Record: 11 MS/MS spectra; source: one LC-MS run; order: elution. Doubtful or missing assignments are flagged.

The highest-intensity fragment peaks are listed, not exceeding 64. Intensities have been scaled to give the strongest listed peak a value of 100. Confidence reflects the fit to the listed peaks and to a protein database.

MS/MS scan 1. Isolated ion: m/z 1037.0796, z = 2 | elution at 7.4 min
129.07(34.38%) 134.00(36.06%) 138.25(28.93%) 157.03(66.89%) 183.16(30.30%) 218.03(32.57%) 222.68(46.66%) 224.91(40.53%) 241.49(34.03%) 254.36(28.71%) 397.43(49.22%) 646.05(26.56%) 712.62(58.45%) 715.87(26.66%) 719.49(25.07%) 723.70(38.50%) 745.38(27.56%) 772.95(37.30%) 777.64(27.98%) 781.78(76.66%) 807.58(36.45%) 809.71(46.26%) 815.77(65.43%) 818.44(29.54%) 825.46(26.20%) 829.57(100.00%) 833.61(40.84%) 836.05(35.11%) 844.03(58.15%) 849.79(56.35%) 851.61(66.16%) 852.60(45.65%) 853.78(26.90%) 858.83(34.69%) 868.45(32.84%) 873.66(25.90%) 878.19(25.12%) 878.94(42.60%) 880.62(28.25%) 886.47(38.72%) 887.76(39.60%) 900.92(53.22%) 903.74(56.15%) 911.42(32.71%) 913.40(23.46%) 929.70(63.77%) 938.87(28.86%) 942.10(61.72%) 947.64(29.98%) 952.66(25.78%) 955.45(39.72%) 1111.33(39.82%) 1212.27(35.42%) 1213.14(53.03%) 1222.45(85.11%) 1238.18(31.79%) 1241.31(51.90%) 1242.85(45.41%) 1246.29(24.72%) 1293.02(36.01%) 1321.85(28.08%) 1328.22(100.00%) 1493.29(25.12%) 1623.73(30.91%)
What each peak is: none made
Peptide matches: not identified

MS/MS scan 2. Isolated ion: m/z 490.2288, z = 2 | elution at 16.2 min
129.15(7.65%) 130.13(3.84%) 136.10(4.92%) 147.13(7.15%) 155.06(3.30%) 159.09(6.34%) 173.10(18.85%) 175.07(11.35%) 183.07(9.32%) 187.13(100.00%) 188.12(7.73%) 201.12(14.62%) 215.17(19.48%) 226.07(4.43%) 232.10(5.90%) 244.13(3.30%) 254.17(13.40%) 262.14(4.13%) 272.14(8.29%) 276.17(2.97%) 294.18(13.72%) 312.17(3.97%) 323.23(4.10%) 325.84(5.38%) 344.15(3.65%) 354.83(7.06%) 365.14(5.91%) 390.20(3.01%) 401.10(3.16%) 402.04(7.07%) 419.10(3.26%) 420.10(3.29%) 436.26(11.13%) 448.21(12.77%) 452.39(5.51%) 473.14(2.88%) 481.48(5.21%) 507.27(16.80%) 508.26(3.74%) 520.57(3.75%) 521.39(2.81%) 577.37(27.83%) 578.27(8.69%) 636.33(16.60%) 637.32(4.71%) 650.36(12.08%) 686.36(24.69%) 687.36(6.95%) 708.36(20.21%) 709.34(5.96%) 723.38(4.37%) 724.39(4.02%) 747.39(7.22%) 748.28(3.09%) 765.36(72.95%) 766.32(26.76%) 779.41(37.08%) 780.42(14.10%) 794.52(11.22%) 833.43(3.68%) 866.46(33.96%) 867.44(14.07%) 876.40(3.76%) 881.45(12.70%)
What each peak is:
187.13: a2
765.36: y7
766.32: y7 isotope
215.17: b2
507.27: y5
636.33: y6
254.17: y5 2+
175.07: y1
436.26: y4
747.39: y7-H2O
365.14: y3
637.32: y6 isotope
262.14: y2
508.26: y5 isotope
344.15: b3
244.13: y2-H2O
Peptide matches:
1. TIEEAACSR (very high, 99%)
Matched intensity: 42% | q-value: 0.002

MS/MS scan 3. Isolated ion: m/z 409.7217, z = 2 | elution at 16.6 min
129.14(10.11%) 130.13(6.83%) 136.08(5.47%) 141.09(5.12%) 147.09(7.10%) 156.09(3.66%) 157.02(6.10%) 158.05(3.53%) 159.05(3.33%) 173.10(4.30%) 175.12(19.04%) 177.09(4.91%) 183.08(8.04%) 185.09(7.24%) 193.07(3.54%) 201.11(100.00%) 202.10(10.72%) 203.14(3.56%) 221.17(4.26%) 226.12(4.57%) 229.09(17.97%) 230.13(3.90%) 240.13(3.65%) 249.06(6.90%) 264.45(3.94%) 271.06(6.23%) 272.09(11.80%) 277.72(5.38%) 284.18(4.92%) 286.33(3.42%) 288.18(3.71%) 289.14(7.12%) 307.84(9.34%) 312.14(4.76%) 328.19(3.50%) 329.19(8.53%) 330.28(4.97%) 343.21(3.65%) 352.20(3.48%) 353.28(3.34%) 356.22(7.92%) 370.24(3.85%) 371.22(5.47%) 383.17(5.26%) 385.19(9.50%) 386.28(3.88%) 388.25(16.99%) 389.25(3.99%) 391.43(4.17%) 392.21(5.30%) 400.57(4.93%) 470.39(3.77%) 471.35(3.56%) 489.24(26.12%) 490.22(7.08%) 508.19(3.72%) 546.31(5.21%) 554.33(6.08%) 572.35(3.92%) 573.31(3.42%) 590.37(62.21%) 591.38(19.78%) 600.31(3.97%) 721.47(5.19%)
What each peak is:
201.11: a2
590.37: y5
489.24: y4
591.38: y5 isotope
175.12: y1
229.09: b2
388.25: y3
272.09: y2-NH3
289.14: y2
490.22: y4 isotope
371.22: y3-NH3
312.14: b3-H2O
389.25: y3 isotope
572.35: y5-H2O
370.24: y3-H2O
Peptide matches:
1. DLTTVNR (very high, 99%)
Matched intensity: 55% | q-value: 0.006

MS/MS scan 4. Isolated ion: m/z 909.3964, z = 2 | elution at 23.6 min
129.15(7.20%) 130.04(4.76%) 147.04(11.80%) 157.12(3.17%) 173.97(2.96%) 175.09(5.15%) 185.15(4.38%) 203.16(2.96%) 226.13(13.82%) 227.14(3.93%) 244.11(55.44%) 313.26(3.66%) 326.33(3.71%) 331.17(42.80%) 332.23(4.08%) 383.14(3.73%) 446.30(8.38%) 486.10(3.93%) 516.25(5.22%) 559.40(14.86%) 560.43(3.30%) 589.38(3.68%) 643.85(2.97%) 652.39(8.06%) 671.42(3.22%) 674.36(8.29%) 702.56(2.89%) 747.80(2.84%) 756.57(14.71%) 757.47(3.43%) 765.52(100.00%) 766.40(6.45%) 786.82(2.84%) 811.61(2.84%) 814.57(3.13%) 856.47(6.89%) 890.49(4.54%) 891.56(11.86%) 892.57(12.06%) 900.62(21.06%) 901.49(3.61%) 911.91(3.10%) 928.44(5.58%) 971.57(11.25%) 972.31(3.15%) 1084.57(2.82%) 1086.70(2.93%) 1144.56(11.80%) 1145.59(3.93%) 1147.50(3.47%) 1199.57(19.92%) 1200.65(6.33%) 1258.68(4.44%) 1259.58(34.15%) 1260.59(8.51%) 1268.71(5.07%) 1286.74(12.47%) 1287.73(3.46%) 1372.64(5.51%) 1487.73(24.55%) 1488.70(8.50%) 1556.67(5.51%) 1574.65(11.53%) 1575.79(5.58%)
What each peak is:
765.52: y13 2+
244.11: y2
331.17: y3
1259.58: b10
1487.73: b12
900.62: parent-H2O 2+
559.40: y5
756.57: y13-H2O 2+
226.13: y2-H2O
1286.74: y11-NH3
147.04: y1
1144.56: b9
1574.65: b13
1260.59: b10 isotope
1488.70: b12 isotope
446.30: y4
674.36: y6
652.39: y11 2+
129.15: y1-H2O
1575.79: b13 isotope
928.44: b7
1372.64: b11
1556.67: b13-H2O
890.49: y8
1145.59: b9 isotope
313.26: y3-H2O
1147.50: y10
1287.73: y11-NH3 isotope
560.43: y5 isotope
671.42: b5
173.97: b1
Peptide matches:
1. (ac)-MDPERQETDDIDSPK (very high, 99%)
Matched intensity: 73% | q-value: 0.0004

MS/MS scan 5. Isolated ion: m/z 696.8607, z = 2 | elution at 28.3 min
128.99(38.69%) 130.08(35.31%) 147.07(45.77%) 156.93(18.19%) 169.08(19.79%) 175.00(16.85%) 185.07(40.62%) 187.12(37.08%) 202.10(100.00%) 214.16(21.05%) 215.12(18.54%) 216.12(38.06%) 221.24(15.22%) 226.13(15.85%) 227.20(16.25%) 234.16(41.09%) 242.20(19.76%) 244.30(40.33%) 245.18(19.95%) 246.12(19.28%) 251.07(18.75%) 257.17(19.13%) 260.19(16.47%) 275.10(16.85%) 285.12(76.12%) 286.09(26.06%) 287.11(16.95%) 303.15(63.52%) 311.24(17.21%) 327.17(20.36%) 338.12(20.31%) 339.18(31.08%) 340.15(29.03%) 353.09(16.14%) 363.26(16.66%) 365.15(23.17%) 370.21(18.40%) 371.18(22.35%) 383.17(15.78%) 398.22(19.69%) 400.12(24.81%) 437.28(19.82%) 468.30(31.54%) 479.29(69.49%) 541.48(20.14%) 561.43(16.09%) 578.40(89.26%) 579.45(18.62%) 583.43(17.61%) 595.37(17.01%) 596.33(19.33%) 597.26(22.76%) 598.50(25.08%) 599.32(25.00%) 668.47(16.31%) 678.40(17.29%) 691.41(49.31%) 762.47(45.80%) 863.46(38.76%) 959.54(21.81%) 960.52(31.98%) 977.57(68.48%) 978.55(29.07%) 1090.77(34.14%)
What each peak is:
202.10: b2
578.40: y5
285.12: b3-H2O
479.29: y4
977.57: y9
303.15: b3
691.41: y6
762.47: y7
147.07: y1
234.16: y2
185.07: b2-NH3
863.46: y8
1090.77: y10
978.55: y9 isotope
365.15: y3
959.54: y9-H2O
398.22: b4-H2O
596.33: y11 2+
579.45: y5 isotope
275.10: a3
Peptide matches:
1. SNTLNTAIVNMSK (very high, 99%)
Matched intensity: 48% | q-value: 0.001

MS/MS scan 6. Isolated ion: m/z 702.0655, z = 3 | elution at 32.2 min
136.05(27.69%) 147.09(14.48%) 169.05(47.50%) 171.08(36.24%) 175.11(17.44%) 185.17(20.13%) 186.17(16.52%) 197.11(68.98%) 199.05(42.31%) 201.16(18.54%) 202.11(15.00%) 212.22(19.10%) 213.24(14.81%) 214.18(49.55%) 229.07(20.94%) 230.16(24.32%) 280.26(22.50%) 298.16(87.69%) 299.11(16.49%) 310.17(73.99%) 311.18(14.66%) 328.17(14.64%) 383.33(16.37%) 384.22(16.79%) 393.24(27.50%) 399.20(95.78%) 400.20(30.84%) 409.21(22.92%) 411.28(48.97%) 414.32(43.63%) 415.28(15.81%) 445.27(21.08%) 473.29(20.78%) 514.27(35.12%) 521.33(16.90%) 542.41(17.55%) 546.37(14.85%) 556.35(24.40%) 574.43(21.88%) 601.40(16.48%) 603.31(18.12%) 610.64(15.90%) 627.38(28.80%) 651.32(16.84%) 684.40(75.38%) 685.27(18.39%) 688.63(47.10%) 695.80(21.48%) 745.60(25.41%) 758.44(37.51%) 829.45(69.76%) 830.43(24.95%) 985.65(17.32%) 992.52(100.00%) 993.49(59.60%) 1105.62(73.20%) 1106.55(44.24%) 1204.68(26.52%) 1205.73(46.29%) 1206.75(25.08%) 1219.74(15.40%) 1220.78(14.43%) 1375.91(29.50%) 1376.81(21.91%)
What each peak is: none made
Peptide matches: unidentified

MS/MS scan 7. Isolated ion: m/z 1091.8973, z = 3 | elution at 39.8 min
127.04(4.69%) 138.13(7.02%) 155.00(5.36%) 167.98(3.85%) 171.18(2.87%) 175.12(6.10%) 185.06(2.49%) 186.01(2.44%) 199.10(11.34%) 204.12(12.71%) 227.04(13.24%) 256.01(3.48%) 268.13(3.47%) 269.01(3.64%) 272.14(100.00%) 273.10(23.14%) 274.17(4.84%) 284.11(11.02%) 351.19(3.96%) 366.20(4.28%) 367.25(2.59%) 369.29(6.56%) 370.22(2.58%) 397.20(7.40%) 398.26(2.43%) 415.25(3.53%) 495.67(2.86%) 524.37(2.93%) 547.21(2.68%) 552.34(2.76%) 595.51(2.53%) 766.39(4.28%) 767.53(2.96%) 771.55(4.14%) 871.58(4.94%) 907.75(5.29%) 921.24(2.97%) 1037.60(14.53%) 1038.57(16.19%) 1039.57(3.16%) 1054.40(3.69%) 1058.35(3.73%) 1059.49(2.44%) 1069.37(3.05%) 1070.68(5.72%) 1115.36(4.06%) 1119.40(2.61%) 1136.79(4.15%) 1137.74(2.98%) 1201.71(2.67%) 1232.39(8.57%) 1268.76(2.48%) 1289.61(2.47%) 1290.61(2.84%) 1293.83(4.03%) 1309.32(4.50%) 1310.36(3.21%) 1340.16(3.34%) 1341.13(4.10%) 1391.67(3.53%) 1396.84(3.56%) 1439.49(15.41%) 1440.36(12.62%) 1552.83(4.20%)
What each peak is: none made
Peptide matches: unidentified

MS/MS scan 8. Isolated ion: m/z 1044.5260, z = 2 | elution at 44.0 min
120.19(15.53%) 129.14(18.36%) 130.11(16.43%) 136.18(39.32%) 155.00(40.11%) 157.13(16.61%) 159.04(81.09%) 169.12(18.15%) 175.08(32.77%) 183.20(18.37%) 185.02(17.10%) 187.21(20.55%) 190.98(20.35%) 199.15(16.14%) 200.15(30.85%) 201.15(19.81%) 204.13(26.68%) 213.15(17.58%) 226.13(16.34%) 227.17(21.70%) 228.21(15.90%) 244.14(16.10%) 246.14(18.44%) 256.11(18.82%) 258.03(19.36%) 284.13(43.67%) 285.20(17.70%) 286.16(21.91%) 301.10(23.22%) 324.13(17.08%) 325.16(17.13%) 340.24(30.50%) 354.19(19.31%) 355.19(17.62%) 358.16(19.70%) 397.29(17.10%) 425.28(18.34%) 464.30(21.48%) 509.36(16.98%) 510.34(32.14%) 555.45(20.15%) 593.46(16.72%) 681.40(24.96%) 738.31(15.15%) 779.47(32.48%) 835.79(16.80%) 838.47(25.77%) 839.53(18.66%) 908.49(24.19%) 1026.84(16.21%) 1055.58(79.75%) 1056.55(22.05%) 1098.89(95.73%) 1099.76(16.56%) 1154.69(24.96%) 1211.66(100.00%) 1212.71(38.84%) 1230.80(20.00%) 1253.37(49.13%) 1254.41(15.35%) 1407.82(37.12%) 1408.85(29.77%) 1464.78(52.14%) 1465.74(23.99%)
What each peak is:
1211.66: y10
159.04: immonium W
1055.58: y8
1464.78: y13
1212.71: y10 isotope
1407.82: y12
175.08: y1
779.47: y6
510.34: b4
1408.85: y12 isotope
681.40: b6
1154.69: y9
908.49: y7
1465.74: y13 isotope
1056.55: y8 isotope
464.30: y4
246.14: y2
324.13: b3
593.46: y5
157.13: y1-H2O
120.19: immonium F
Peptide matches:
1. (pyro)-QIVWNGPVGVFEWEAFAR (high, 90%)
Matched intensity: 43% | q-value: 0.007

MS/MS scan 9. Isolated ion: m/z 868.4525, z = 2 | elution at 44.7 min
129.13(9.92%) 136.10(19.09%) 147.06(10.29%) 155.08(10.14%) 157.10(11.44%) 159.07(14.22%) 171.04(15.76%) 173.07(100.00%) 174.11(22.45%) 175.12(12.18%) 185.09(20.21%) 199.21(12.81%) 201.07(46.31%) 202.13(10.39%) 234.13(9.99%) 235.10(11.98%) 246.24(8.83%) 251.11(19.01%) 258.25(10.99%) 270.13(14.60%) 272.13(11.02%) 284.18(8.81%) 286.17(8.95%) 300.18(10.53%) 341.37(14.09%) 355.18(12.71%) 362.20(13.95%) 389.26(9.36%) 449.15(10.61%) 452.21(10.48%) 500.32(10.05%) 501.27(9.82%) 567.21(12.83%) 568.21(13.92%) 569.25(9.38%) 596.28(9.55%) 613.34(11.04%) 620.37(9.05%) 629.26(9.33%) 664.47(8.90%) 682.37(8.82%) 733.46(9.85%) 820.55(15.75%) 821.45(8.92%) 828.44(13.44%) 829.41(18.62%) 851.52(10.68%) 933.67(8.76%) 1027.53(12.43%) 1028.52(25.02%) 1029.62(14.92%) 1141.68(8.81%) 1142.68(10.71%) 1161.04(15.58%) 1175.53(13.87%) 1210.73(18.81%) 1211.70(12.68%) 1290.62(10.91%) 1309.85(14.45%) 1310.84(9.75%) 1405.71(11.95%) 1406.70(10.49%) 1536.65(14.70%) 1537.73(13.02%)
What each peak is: none made
Peptide matches: unidentified

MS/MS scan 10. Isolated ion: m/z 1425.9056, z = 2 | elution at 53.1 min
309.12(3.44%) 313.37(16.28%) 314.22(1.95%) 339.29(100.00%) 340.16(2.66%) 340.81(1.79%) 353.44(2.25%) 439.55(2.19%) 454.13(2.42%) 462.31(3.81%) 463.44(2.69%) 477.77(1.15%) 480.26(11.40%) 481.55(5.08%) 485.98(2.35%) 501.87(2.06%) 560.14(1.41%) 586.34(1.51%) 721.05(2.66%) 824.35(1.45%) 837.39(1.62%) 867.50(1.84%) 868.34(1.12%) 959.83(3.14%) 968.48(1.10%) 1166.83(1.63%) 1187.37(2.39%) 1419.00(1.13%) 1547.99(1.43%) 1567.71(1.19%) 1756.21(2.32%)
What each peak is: none made
Peptide matches: no reliable match

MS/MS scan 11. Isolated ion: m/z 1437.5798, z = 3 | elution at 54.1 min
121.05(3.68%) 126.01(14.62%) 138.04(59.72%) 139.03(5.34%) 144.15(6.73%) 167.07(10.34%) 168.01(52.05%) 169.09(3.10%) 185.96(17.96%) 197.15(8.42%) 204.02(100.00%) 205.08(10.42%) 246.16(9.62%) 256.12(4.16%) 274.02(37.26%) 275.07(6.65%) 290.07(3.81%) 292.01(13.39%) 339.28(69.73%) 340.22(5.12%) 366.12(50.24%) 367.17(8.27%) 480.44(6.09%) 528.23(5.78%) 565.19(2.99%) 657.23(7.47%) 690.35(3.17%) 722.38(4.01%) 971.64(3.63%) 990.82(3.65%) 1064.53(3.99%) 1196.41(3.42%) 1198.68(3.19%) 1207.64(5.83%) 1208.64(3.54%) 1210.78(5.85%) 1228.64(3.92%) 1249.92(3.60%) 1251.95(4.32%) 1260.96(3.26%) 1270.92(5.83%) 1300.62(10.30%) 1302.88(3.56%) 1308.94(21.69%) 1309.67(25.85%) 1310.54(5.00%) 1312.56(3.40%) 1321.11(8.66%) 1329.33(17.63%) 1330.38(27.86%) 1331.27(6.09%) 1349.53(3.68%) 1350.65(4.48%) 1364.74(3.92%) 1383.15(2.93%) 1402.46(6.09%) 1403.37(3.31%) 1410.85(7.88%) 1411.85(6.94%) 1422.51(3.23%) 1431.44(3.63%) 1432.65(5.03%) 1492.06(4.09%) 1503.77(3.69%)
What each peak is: none made
Peptide matches: not identified

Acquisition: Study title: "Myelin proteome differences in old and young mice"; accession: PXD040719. The analysed material came from Mus musculus. The study asks how the peripheral nerve myelin proteome changes with ageing in mice. Myelin fractions were isolated from pooled sciatic nerves of young (2-3 months) and old (18 months) mice, with three pools per age, and analysed by label-free proteomics. Experimental condition: strain: C57BL/6J; material: sciatic nerve myelin fraction (pooled nerves); extract: myelin isolated by sucrose gradient ultracentrifugation. The protease here was trypsin. Instrument: Orbitrap Fusion Lumos; fragmentation: HCD. Fragment tolerance: 0.5 m/z.